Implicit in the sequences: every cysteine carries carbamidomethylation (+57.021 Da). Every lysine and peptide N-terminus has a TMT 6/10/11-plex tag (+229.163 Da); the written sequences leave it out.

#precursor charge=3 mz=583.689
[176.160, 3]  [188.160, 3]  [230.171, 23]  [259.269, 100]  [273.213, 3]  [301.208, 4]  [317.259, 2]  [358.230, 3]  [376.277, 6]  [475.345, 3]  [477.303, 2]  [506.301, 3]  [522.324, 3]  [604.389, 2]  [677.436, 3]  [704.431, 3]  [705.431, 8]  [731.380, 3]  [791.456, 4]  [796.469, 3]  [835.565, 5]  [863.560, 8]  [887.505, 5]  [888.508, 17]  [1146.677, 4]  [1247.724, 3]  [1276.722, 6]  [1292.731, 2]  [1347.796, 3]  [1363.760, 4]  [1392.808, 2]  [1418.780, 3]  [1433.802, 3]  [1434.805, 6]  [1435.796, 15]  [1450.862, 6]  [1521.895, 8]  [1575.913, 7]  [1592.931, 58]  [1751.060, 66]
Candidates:
1. AGFKPGEEVK (fairly confident)
PTMs: only the fixed ones
Calculated mass: 1748.0441 Da
Matched intensity: 12%
Cleavages seen: 6 of 9
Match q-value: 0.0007
Residues the ladder does not order: F3-K4, P5-E7
Identified fragments: {"230.171": "intact tag", "273.213": "a1", "301.208": "b1", "358.230": "b2", "376.277": "y1", "475.345": "y2", "477.303": "a3", "604.389": "y3", "887.505": "y6"}

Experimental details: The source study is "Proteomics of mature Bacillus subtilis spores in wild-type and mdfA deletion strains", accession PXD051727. Species of origin: Bacillus subtilis PY79. Protease: trypsin. Measurements were performed with Orbitrap Fusion as the instrument.